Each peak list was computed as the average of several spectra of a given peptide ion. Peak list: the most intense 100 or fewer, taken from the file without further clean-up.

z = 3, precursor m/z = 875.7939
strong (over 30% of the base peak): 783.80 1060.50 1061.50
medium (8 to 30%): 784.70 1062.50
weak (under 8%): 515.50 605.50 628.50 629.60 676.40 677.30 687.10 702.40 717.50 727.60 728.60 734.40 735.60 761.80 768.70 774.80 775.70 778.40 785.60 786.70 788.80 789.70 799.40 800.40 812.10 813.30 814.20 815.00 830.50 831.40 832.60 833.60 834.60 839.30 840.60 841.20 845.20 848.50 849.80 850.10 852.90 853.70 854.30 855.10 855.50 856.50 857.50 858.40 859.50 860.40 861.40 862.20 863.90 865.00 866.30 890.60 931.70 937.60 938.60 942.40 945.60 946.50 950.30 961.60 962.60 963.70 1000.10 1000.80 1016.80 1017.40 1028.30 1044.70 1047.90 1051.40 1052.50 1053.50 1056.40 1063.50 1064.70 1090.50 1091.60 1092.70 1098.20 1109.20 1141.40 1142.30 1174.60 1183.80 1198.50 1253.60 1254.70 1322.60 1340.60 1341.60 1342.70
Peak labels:
* 628.50 = y5
* 629.60 = y5 iso1
* 734.40 = b6
* 783.80 = y13^2
* 890.60 = y7
* 946.50 = y16^2
* 961.60 = y8
* 962.60 = y8 iso1
* 1060.50 = b9
* 1061.50 = b9 iso1
* 1090.50 = y9
* 1091.60 = y9 iso1
* 1253.60 = y10
* 1254.70 = y10 iso1
* 1340.60 = y11
* 1341.60 = y11 iso1
Top candidate: TEISFRPNDPKSYEAYVLNIIR [99%]
Intensity explained: 53%
Bond coverage: 8 of 21
Taxon: Rattus norvegicus
Residues the ladder does not order: T1-R6, P7-D9, P10-K11, Y16-V17, L18-R22

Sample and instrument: The sample was sourced from Rattus norvegicus. The data were collected using CID fragmentation. Fragment masses are of low resolution, good to about 0.5 m/z.